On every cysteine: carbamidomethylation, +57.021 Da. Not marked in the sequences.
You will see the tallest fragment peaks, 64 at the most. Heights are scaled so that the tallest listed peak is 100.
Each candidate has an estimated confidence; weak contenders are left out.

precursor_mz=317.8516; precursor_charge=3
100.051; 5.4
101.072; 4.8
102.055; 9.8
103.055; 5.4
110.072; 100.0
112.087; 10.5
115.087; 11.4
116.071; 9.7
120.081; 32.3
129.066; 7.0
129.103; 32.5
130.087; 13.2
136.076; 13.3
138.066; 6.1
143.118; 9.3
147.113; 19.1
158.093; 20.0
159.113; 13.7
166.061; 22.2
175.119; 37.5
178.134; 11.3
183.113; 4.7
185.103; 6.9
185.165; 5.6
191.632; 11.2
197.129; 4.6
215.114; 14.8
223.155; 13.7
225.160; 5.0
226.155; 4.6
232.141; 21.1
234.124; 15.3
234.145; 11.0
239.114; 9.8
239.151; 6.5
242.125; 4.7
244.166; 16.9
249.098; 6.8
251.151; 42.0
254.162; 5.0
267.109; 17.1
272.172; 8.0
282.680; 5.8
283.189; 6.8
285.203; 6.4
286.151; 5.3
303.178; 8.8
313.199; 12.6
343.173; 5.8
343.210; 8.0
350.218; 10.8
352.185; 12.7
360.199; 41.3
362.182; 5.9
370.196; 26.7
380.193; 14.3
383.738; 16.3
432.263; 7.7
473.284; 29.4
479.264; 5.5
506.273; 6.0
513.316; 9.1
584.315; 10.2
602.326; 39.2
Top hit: VLHELGAGR
Probability: 99%
Modifications: none
Matched intensity: 57%
Bonds covered: 7 of 8
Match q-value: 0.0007
Source protein: Thymidine phosphorylase (TYMP, A0A9L0T2D6)
Organism: Equus caballus
Ion assignments: 101.072 -> internal GA-CO | 102.055 -> immonium E | 110.072 -> immonium H | 112.087 -> immonium R-NH3 | 129.066 -> internal GA | 158.093 -> y1-NH3 | 175.119 -> y1 | 185.165 -> a2 | 215.114 -> y2-NH3 | 223.155 -> internal LH-CO | 232.141 -> y2 | 239.114 -> internal HE-CO | 249.098 -> internal HE-H2O | 251.151 -> internal LH | 267.109 -> internal HE | 286.151 -> y3-NH3 | 303.178 -> y3 | 343.173 -> y4-NH3 | 350.218 -> b3 | 360.199 -> y4 | 362.182 -> internal LHE-H2O | 370.196 -> y7^2 | 380.193 -> internal LHE | 473.284 -> y5 | 479.264 -> b4 | 584.315 -> y6-H2O | 602.326 -> y6

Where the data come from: The analysed material came from Equus caballus. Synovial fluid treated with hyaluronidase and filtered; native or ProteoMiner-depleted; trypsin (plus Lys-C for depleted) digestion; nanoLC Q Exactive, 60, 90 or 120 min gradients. Recorded for this sample: material: synovial fluid; extract: native (no depletion). Digestion enzyme: trypsin. The data come from Q Exactive.